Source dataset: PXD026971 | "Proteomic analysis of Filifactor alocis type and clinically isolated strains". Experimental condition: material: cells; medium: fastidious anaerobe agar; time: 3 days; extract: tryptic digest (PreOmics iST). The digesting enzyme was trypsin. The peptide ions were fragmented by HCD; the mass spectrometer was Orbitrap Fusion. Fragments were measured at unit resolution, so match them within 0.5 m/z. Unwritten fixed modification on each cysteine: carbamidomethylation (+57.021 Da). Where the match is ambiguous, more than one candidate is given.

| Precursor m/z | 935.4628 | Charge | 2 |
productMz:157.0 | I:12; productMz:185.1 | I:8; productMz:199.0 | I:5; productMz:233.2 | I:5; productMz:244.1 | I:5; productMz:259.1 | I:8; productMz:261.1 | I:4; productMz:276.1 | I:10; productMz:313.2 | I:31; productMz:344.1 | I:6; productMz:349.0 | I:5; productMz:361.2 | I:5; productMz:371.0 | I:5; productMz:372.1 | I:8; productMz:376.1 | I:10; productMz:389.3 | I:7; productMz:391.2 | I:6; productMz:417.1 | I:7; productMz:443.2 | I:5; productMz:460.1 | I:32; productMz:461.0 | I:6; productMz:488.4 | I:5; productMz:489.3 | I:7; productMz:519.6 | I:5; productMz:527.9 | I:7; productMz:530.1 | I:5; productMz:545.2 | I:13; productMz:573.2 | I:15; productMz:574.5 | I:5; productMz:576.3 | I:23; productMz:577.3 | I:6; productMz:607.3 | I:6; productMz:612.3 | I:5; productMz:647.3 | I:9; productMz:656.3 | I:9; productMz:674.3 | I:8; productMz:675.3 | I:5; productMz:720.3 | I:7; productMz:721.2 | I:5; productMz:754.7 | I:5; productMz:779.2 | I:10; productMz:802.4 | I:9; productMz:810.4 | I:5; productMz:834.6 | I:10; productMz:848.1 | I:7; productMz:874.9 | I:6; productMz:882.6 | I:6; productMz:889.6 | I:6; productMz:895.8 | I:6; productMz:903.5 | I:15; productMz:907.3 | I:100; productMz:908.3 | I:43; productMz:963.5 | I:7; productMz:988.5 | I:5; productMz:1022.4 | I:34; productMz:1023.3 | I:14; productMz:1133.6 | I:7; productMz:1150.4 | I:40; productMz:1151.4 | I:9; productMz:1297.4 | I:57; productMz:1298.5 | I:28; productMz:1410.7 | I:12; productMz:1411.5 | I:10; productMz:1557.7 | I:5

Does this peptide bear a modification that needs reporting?
Yes. To be listed: oxidation on M4.

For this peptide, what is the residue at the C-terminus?
The residue is arginine (R).

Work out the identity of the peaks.
mz,ion
157.0,a2+ or y1-H2O+
185.1,b2+
244.1,y2-H2O+
313.2,b3+
376.1,y3+
443.2,b4-NH3+
460.1,b4+
461.0,b4+ iso1
489.3,y4+
545.2,a5+
573.2,b5+
576.3,y5+
577.3,y5+ iso1
647.3,y6+
720.3,b6+
779.2,y13++
810.4,y7+
834.6,y14-H2O++
907.3,y8+
908.3,y8+ iso1
963.5,b8+
1022.4,y9+
1023.3,y9+ iso1
1133.6,y10-NH3+
1150.4,y10+
1151.4,y10+ iso1
1297.4,y11+
1298.5,y11+ iso1
1410.7,y12+
1411.5,y12+ iso1
1557.7,y13+

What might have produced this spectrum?
AIQM(+15.99)IFQDPYASLNSR (prob. 0.99)